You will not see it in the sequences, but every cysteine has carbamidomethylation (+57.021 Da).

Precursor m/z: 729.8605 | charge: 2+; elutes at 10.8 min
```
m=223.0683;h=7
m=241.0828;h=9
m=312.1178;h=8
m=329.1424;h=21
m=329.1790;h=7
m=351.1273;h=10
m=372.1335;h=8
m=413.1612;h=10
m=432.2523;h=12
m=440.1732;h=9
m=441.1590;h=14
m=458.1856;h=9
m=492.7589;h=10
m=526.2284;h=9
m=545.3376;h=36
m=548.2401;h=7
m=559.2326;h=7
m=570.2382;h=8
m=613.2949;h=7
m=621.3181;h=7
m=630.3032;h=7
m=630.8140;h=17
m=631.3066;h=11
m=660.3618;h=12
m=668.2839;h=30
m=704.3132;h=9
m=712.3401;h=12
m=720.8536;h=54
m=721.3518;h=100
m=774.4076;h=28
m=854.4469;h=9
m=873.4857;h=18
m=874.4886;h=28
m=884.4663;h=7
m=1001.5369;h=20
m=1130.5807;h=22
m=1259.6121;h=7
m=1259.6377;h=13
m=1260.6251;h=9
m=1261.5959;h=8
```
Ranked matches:
1) QAEEQVNDLKER	high, 99%
Modified residues: none | Share of listed intensity explained: 68% | Backbone bonds with an ion: 8 of 11 | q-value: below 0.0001 | Protein's organism: Mus musculus | Measured neutral mass: 1457.706 Da | Order not fixed by the main ion series: Q1-A2, K10-R12
Peak assignments:
```
m=223.0683;h=7 "n/a"
m=241.0828;h=9 "n/a"
m=312.1178;h=8 "b3-NH3"
m=329.1424;h=21 "b3"
m=329.1790;h=7 "n/a"
m=351.1273;h=10 "n/a"
m=372.1335;h=8 "n/a"
m=413.1612;h=10 "n/a"
m=432.2523;h=12 "y3"
m=440.1732;h=9 "b4-H2O"
m=441.1590;h=14 "b4-NH3"
m=458.1856;h=9 "b4"
m=492.7589;h=10 "y8-NH3²⁺"
m=526.2284;h=9 "n/a"
m=545.3376;h=36 "y4"
m=548.2401;h=7 "n/a"
m=559.2326;h=7 "n/a"
m=570.2382;h=8 "n/a"
m=613.2949;h=7 "n/a"
m=621.3181;h=7 "y10-H2O²⁺"
m=630.3032;h=7 "y10²⁺"
m=630.8140;h=17 "n/a"
m=631.3066;h=11 "n/a"
m=660.3618;h=12 "y5"
m=668.2839;h=30 "b6-NH3"
m=704.3132;h=9 "n/a"
m=712.3401;h=12 "n/a"
m=720.8536;h=54 "precursor-H2O²⁺"
m=721.3518;h=100 "precursor-NH3²⁺"
m=774.4076;h=28 "y6"
m=854.4469;h=9 "n/a"
m=873.4857;h=18 "y7"
m=874.4886;h=28 "n/a"
m=884.4663;h=7 "n/a"
m=1001.5369;h=20 "y8"
m=1130.5807;h=22 "y9"
m=1259.6121;h=7 "y10"
m=1259.6377;h=13 "n/a"
m=1260.6251;h=9 "y10+i"
m=1261.5959;h=8 "n/a"
```

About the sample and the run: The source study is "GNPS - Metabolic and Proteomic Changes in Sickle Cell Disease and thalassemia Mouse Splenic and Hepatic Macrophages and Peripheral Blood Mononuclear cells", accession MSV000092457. The biological material was derived from Mus musculus. The study asks how macrophage metabolism and proteome are reprogrammed in two mouse models of beta-globin disorders: Berkeley sickle cell mice (Berk-ss) and beta-thalassemia mice (Hbbth3/+). Both are compared with background C57BL6/J mice. Spleen macrophages, liver macrophages and peripheral blood mononuclear cells were profiled by metabolomics and proteomics. Experimental condition: material: spleen macrophages; health: beta-thalassemia; genotype: Hbbth3/+ (heterozygous beta1/beta2 globin deletion). The sample was digested using trypsin. Spectra from timsTOF Pro 2.